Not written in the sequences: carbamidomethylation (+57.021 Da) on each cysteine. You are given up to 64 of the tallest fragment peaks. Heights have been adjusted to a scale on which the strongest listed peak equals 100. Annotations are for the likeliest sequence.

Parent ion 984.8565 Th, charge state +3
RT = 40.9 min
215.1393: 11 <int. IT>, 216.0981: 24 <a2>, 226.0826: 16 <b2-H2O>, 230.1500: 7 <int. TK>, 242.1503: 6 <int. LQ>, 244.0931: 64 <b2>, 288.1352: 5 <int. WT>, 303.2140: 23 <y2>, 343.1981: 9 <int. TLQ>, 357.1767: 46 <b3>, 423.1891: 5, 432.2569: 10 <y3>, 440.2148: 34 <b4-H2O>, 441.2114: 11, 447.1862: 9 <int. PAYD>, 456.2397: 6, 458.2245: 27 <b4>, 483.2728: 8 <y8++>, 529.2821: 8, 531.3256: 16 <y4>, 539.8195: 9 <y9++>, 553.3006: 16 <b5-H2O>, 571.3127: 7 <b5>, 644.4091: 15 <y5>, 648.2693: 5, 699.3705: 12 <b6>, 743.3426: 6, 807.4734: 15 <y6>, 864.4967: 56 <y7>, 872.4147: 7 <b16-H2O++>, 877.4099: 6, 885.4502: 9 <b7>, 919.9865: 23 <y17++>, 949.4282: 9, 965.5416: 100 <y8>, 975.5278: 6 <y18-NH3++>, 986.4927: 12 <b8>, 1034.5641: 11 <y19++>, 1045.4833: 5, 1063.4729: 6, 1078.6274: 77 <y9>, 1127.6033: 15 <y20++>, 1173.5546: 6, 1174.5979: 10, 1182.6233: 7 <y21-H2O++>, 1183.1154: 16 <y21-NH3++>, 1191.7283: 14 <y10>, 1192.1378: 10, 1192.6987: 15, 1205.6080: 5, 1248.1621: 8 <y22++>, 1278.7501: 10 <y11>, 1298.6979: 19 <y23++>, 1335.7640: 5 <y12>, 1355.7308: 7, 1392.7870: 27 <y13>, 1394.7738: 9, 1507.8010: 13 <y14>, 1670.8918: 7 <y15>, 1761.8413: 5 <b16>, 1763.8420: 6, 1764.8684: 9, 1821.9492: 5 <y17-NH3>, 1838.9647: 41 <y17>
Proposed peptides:
- NEITLQWTKPAYDGGSIITGYIVEKR (secure, 99%)
Mods: none | Chemical formula: C134H210N34O41 | Monoisotopic mass: 2951.5393 Da | Explained intensity: 86% | Cleavages seen: 22 of 25 | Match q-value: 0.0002 | Measured neutral mass: 2951.548 Da

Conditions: The sample material stems from Sus scrofa domesticus. Experimental condition: material: decellularized heart extracellular matrix hydrogel. Digestion was done with trypsin. The instrument was Q Exactive HF, and the fragmentation method was HCD.